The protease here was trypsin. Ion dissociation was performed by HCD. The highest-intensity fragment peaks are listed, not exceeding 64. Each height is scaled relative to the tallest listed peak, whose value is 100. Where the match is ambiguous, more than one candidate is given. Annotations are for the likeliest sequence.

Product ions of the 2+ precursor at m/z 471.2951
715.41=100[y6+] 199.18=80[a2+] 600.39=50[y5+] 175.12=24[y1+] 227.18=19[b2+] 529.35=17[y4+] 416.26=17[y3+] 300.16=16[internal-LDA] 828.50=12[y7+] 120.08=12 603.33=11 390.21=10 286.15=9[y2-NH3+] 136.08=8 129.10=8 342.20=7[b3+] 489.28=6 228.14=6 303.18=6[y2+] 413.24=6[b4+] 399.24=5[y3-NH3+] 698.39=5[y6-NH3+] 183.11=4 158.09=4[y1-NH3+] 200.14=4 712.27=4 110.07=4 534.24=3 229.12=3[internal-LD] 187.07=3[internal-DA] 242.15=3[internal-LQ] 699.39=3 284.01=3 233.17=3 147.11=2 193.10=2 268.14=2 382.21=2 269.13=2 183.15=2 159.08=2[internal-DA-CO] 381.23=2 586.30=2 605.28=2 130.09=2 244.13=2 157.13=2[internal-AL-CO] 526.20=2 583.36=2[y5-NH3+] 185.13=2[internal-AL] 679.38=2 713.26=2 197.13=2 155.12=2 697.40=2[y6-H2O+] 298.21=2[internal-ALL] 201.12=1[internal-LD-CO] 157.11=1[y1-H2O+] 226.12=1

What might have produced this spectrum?
* LLDALLQR, confident, 99%

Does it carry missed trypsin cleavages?
There are none.

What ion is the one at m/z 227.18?
m/z 227.18 is identified as b2+, representing the first 2 residues (LL), charge 1+.

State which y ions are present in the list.
y1, y2, y3, y4, y5, y6 and y7.

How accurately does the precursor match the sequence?
By calculation the m/z is 471.2926, which means an error of +5.4 ppm.